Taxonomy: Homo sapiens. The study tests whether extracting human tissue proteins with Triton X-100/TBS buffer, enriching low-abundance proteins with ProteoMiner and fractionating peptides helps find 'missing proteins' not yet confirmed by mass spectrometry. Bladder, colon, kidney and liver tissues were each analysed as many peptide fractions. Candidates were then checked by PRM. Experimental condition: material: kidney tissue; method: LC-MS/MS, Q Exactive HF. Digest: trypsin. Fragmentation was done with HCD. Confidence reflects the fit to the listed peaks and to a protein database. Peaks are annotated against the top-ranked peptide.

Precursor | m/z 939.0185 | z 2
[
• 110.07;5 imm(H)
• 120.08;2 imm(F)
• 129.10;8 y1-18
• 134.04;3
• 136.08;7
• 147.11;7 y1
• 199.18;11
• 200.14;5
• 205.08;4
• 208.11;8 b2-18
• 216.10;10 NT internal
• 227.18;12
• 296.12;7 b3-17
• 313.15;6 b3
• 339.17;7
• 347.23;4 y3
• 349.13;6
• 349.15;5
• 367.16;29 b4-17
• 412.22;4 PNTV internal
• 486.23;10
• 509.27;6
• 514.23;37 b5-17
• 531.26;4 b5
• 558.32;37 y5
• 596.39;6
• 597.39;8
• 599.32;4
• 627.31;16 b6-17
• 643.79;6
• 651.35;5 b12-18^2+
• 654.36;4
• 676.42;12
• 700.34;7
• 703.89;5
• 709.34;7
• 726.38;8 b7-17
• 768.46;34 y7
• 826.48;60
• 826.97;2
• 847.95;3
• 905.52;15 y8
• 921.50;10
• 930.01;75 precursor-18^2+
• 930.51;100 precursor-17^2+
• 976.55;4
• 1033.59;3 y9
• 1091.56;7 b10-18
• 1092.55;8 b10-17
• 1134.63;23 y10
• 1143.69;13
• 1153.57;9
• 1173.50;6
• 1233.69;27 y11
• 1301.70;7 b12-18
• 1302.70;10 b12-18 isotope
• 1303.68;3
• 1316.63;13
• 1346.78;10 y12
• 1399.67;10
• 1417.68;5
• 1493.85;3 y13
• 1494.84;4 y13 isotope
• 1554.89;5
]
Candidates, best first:
* QPSAFIVTQHPLPNTVK - 99%
PTMs: none; Monoisotopic mass: 1876.0207 Da; Intensity explained: 65%; Bond coverage: 11 of 16; Protein match: Receptor-type tyrosine-protein phosphatase mu (PTPRM, P28827); Location: 1253-1269; Organism: Homo sapiens; Observed mass: 1876.022 Da; Residues the ladder does not order: Q1-S3, P11-L12, P13-N14, T15-V16